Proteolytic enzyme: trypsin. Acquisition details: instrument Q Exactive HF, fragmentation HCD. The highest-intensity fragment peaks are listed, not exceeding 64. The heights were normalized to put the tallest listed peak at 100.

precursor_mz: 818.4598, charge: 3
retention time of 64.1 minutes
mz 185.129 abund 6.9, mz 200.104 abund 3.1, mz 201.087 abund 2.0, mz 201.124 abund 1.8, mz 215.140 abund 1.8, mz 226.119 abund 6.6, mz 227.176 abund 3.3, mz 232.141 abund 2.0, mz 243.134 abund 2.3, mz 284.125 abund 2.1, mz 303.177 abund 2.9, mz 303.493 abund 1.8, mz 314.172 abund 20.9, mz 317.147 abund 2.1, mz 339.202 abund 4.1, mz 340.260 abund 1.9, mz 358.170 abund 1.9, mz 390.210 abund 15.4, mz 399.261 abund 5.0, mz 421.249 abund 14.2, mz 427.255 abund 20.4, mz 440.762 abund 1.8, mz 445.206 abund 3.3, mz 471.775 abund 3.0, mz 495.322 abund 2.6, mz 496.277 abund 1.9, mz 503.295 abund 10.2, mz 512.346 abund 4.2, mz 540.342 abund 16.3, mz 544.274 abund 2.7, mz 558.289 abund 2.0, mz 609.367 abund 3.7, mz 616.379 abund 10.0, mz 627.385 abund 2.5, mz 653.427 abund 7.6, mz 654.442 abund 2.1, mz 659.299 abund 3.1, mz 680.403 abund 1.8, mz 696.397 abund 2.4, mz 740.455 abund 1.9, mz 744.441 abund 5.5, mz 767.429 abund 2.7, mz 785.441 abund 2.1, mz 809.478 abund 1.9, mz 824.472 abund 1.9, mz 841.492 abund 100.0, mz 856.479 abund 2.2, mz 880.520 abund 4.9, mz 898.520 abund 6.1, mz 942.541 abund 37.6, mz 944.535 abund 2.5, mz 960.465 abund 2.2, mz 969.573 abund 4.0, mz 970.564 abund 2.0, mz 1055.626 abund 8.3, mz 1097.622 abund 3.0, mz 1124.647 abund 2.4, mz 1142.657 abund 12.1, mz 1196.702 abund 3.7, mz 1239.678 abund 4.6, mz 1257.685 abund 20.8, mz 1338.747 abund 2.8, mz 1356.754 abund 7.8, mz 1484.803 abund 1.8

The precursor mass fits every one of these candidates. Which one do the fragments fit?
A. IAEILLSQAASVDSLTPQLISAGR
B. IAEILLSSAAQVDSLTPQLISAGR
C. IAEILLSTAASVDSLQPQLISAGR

B, that is, IAEILLSSAAQVDSLTPQLISAGR. The counts of b and y ions that match are 22 for A, 25 for B and 15 for C.

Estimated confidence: 99%
Annotation: 185.13 -> b2, 200.10 -> int(AQ), 201.09 -> int(AE), 201.12 -> int(LS), 215.14 -> int(LT), 226.12 -> int(PQ), 227.18 -> int(IL), 232.14 -> y2, 243.13 -> int(EI), 303.18 -> y3, 314.17 -> b3, 317.15 -> int(SSAA), 339.20 -> int(PQL), 340.26 -> int(ILL), 358.17 -> int(SAAQ), 390.21 -> y4, 399.26 -> a4, 421.25 -> y8(2+), 427.26 -> b4, 471.78 -> y9(2+), 503.30 -> y5, 512.35 -> a5, 540.34 -> b5, 616.38 -> y6, 653.43 -> b6, 740.46 -> b7, 744.44 -> y7, 809.48 -> b8-H2O, 824.47 -> y8-NH3, 841.49 -> y8, 880.52 -> b9-H2O, 898.52 -> b9, 942.54 -> y9, 969.57 -> b10, 1055.63 -> y10, 1097.62 -> b11, 1124.65 -> y11-H2O, 1142.66 -> y11, 1196.70 -> b12, 1239.68 -> y12-H2O, 1257.69 -> y12, 1338.75 -> y13-H2O, 1356.75 -> y13, 1484.80 -> y14